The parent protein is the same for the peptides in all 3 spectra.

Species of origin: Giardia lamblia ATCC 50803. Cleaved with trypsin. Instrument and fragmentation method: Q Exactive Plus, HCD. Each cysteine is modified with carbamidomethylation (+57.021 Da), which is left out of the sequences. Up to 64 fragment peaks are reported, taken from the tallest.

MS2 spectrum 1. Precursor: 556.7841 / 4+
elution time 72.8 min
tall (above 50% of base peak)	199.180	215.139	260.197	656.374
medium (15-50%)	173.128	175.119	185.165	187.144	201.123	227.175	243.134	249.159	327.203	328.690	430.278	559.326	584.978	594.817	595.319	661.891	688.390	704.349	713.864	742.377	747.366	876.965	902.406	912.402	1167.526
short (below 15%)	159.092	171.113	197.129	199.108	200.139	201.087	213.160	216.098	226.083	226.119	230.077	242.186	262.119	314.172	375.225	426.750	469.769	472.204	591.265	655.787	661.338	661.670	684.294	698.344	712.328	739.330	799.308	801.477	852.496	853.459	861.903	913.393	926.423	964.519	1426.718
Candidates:
- LENDPTKPDFEHIEALDLK 99%
Annotated peaks: a2 215.139, y2-H2O 242.186, b2 243.134, y2 260.197, int(IEA) 314.172, int(PTK) 327.203, y3 375.225, y8++ 469.769, b4 472.204, y15+++ 584.978, y17+++ 661.338, y17+++ M+1 661.670, y6 688.390, y18+++ 704.349, b12++ 712.328, y12++ 713.864, y7 801.477, y15++ 876.965, y12 1426.718

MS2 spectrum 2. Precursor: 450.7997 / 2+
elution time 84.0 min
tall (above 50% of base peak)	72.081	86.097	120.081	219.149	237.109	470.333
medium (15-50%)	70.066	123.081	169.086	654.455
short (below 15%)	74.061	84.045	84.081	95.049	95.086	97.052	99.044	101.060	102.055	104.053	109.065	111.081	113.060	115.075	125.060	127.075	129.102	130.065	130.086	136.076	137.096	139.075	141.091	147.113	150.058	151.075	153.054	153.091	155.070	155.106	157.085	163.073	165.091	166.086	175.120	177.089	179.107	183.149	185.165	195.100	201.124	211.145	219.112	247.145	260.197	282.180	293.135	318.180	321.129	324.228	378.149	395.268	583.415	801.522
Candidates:
- VFAIPLLK 99%
Annotated peaks: immonium P 70.066, immonium V 72.081, immonium K-NH3 84.081, immonium L/I 86.097, immonium F 120.081, y1-H2O 129.102, y1-NH3 130.086, y1 147.113, int(IP-CO) 183.149, int(IP) 211.145, int(FA) 219.112, a2 219.149, b2 247.145, y2 260.197, int(AIP) 282.180, b3 318.180, int(IPL) 324.228, int(AIPL) 395.268, y4 470.333, y5 583.415, y6 654.455, y7 801.522

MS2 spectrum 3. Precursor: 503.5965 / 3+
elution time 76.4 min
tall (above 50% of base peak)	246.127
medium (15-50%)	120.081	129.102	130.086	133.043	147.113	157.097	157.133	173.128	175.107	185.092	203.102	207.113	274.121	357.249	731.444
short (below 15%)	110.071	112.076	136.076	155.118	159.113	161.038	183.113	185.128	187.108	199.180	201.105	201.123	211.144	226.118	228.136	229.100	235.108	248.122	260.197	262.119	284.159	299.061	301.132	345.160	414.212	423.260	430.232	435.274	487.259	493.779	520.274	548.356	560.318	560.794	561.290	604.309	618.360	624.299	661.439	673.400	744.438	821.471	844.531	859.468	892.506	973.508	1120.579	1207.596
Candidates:
- TTVSFNDALHYLK 99%
Annotated peaks: immonium H 110.071, immonium F 120.081, y1-H2O 129.102, y1-NH3 130.086, immonium Y 136.076, y1 147.113, a2 175.107, b2-H2O 185.092, b2 203.102, y2 260.197, b3-H2O 284.159, int(LHY) 414.212, y3 423.260, y7++ 430.232, y8++ 487.259, y4 560.318, y9++ 560.794, y10++ 604.309, y5 673.400, y6 744.438, y7 859.468, y8 973.508, y9 1120.579

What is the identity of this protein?
Uridine kinase (GL50803_008217, A8BYJ2, Giardia intestinalis).

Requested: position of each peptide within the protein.
TTVSFNDALHYLK (158-170), LENDPTKPDFEHIEALDLK (361-379), VFAIPLLK (524-531).

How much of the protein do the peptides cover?
Covered: 40 of 582 residues = 7%.